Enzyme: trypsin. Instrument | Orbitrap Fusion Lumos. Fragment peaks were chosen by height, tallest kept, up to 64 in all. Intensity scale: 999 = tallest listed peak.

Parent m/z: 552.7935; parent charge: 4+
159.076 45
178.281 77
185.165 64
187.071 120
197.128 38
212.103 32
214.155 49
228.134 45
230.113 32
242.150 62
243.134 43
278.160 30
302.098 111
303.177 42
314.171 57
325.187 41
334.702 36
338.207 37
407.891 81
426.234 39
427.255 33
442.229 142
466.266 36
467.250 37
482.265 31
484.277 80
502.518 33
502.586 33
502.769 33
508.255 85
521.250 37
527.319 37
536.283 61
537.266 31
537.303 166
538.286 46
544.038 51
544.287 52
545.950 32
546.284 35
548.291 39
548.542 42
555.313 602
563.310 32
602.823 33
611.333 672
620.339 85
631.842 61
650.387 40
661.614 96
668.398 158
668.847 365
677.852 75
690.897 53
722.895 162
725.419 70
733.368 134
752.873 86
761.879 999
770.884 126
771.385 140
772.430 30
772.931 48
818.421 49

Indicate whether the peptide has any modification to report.
No modification to report.

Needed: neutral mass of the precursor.
The neutral mass is 2207.145 Da, from (m/z − 1.00728) × 4.

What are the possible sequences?
QILEAIGEDPNREGLLDTPK
Chance of being right: 0.99
Other candidates: none

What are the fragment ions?
159.076 int. GE-28, 187.071 int. GE, 212.103 int. PN, 214.155 a2, 242.150 b2, 243.134 int. LE, 278.160 y5-18^2+, 302.098 int. GED, 314.171 int. LEA, 334.702 y6-18^2+, 338.207 b3-17, 427.255 int. ILEA, 442.229 y4-18, 466.266 b4-18, 467.250 b4-17, 484.277 b4, 527.319 a5, 537.303 b5-18, 538.286 b5-17, 548.291 p-18^4+, 548.542 p-17^4+, 555.313 b5, 611.333 y11-18^2+, 620.339 y11^2+, 650.387 b6-18, 668.398 b6, 668.847 b12^2+, 677.852 y12^2+, 725.419 b7, 733.368 b13^2+, 752.873 b14-18^2+, 761.879 b14^2+, 770.884 y14^2+, 771.385 y14^2+ iso1, 818.421 b15^2+

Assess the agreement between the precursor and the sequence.
Taking 552.7931 as the calculated m/z, the error equals +0.7 ppm.